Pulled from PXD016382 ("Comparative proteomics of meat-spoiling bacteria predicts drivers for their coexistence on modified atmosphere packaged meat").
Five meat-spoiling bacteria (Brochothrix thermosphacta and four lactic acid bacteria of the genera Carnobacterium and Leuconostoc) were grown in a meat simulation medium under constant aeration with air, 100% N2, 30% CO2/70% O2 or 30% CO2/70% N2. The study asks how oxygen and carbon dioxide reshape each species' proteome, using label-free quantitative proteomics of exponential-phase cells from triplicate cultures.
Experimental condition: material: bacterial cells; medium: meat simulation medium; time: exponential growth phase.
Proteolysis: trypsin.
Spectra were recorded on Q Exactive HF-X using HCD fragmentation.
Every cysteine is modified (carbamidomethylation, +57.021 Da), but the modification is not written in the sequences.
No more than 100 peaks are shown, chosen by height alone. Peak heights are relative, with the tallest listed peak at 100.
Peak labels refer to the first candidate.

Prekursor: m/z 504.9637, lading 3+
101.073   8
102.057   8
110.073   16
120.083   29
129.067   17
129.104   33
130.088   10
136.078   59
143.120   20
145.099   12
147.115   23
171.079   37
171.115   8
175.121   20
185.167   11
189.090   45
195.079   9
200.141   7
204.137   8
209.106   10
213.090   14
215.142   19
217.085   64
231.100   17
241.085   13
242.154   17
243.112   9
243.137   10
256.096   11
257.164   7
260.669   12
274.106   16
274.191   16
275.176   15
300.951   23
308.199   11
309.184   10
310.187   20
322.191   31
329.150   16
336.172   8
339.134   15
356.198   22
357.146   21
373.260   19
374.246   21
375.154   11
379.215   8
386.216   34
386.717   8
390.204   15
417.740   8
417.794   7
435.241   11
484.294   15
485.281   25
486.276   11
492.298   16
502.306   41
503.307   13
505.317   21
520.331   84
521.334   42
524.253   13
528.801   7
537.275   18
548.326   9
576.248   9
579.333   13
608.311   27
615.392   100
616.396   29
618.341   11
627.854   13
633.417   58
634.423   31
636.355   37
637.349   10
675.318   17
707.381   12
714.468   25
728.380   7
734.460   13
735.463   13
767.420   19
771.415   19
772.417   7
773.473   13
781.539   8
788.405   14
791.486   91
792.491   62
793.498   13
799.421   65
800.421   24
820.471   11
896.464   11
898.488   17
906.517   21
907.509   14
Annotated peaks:
ion	m/z
y5	615.392
b8	799.421
imm(Y)	136.078
y4	502.306
b7	636.355
y1-H2O	129.104
AHL internal	322.191
y5+i	616.396
y4-NH3	485.281
y6	714.468
b8+i	800.421
y1	147.115
LQN internal	356.198
y3	374.246
a2	143.120
b3	242.154
b9	898.488
b5	492.298
imm(H)	110.073
y4-H2O	484.294
b6	579.333
y11-NH3^2	627.854
y4+i	503.307
y5^2	308.199
b7-H2O	618.341
y1-NH3	130.088
imm(Q)	101.073
b2	171.115
b4	379.215
Putative peptide: AVAHLSGYVLQNIK
How sure: secure, 99%
Also possible: -
Theoretical neutral mass: 1511.8460 Da; Error: +15.4 ppm; Bond coverage: 11 of 13; Precursor neutral mass: 1511.869 Da
Probably co-isolated: TDGTIFVVR/2 at m/z 504.29, with y1 175.121, b2 217.085, b3 274.106, y2 274.191, y3 373.260, b4 375.154, y4 520.331, y5 633.417, y7 791.486, y8 906.517